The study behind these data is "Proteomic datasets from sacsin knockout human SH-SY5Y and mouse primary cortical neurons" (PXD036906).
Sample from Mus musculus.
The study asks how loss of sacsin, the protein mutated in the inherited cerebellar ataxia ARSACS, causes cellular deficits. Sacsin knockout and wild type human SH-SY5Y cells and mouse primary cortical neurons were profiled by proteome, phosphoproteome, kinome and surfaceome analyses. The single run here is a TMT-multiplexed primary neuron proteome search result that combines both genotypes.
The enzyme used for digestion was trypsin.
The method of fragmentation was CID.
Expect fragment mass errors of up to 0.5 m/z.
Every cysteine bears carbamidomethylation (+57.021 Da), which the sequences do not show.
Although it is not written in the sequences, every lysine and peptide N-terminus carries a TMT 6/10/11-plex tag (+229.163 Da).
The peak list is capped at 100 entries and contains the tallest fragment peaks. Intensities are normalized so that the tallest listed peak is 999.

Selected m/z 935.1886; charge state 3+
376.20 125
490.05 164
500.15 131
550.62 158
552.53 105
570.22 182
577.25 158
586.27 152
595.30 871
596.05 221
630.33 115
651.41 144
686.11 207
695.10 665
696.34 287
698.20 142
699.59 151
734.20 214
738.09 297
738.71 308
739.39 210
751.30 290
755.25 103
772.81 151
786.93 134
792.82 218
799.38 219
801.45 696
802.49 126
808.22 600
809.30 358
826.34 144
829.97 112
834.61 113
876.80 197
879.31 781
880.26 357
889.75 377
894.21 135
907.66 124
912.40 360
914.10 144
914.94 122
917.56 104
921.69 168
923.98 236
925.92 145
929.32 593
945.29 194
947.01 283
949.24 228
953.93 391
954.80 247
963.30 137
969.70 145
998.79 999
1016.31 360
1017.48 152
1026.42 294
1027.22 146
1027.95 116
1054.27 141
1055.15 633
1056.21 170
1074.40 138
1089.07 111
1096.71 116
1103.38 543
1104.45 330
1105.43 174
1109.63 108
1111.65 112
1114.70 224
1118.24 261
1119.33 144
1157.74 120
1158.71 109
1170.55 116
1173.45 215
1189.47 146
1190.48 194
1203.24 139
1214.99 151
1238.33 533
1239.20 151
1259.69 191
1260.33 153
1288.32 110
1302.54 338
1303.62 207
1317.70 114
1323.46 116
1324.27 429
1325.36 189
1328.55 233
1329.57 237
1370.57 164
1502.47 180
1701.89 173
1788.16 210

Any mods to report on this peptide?
Yes, it has dioxidation on W19.

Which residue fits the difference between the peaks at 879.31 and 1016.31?
The match is histidine (H): gap 137.00, residue mass 137.06.

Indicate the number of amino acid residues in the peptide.
The peptide has 20 residues.

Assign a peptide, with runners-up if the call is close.
VLQQTLNYINQGVSHALTW[+31.9898]K
Estimated confidence: highly likely
Not ruled out: nothing close

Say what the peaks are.
376.20 y1, 570.22 b3, 595.30 b8^2+, 630.33 y9^2+, 695.10 y3, 698.20 b4, 751.30 y11^2+, 772.81 b11^2+, 799.38 b5, 801.45 b12^2+, 808.22 y4, 809.30 y4 13C, 879.31 y5, 880.26 y5 13C, 889.75 y13^2+, 894.21 b14^2+, 912.40 b6, 929.32 precursor-H2O^3+, 953.93 b15-H2O^2+, 963.30 b15^2+, 998.79 b16^2+, 1016.31 y6, 1017.48 y6 13C, 1026.42 b7, 1027.22 b7 13C, 1055.15 b17^2+, 1103.38 y7, 1104.45 y7 13C, 1189.47 b8, 1238.33 y19^2+, 1302.54 b9, 1303.62 b9 13C, 1370.57 y10-NH3

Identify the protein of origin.
Importin-7 (Ipo7, Q9EPL8), residues 321 to 340.

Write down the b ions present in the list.
b3, b4, b5, b6, b7, b8, b9, b11, b12, b14, b15, b16 and b17.

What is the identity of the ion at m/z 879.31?
Ion y5 is the peak at m/z 879.31: the last 5 residues (ALTWK), charge 1+.

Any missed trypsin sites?
None were missed.